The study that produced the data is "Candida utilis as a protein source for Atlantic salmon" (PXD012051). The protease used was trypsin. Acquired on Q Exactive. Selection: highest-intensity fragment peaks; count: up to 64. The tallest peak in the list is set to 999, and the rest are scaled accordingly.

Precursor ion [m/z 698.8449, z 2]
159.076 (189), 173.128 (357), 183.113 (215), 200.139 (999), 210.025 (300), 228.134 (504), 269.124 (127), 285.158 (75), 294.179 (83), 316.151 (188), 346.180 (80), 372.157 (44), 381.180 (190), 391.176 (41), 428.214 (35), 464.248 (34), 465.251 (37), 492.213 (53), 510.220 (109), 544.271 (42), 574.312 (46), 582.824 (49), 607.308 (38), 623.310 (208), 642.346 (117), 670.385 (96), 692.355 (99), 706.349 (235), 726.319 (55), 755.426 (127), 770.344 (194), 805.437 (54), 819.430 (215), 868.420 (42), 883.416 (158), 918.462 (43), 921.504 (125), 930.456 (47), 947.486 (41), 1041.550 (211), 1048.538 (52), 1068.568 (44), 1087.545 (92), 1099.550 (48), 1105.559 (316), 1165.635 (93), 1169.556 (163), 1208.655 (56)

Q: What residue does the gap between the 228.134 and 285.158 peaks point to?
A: Gap of 57.024 observed, consistent with residue mass 57.021 for glycine (G).

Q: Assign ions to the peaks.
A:
200.139 a2
228.134 b2
285.158 b3
381.180 y3
492.213 y4-H2O
510.220 y4
623.310 y5
706.349 y6-CH4SO
770.344 y6
819.430 y7-CH4SO
883.416 y7
947.486 y8-CH4SO
1048.538 y9-CH4SO
1099.550 b10-CH4SO
1105.559 y10-CH4SO
1169.556 y10

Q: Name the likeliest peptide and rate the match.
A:
- NLGTQLM[+15.9949]LEM[+15.9949]SK [0.99]

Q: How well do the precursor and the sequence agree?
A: +1.0 ppm, based on a calculated m/z of 698.8442.

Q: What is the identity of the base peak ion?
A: m/z: 200.139 | Ion: a2 | Description: the first 2 residues (NL), charge 1+, minus CO

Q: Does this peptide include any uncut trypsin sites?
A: None were missed.